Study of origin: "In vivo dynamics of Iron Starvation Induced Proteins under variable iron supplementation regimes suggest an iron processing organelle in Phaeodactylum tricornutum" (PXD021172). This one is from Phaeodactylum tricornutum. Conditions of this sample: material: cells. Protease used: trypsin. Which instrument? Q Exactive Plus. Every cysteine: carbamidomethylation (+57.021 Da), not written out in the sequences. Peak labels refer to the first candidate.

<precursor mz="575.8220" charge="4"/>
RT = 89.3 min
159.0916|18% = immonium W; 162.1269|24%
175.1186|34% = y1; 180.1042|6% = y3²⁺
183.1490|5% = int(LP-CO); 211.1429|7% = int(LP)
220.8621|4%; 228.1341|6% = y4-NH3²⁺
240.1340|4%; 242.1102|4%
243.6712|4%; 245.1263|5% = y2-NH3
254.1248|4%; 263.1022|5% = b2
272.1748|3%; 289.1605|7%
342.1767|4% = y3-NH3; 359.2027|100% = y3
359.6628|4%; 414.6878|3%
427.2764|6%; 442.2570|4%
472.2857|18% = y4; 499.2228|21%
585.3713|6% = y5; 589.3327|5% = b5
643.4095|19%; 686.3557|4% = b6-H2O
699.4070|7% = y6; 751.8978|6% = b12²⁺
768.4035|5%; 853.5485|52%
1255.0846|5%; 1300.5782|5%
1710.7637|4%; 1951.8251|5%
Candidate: FDVKVDEIEKWIVNLLPSR - good, 90%
Calculated mass: 2299.2576 Da
Intensity explained: 56%
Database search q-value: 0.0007
Protein match: 40S ribosomal protein S15a (PHATRDRAFT_23691, B7GCP9)
Observed mass: 2299.259 Da
Order not fixed by the main ion series: F1-D2, V3-V5, D6-I12, P17-S18